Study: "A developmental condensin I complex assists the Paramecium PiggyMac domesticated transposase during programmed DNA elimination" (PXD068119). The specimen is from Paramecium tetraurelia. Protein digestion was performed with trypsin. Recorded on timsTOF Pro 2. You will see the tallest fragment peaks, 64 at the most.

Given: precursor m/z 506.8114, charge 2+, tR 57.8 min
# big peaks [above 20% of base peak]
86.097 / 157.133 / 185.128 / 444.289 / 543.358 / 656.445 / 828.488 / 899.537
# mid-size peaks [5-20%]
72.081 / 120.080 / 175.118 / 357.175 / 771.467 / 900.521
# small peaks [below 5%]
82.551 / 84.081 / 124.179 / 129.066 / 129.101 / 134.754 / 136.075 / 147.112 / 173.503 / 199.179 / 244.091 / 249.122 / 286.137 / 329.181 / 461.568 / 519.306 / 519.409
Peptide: LAGDLVGVLR
Match probability: 99%
Modifications: none | Formula: C45H81N13O13 | Error: +0.6 ppm | Share of listed intensity explained: 82% | Backbone bonds with an ion: 6 of 9 | Measured neutral mass: 1011.608 Da
Identified fragments: 72.081 [imm(V)] | 86.097 [imm(L/I)] | 129.066 [AG internal] | 157.133 [a_2] | 175.118 [y_1] | 185.128 [b_2] | 244.091 [AGD internal] | 286.137 [GDL internal] | 329.181 [a_4] | 357.175 [b_4] | 444.289 [y_4] | 543.358 [y_5] | 656.445 [y_6] | 771.467 [y_7] | 828.488 [y_8]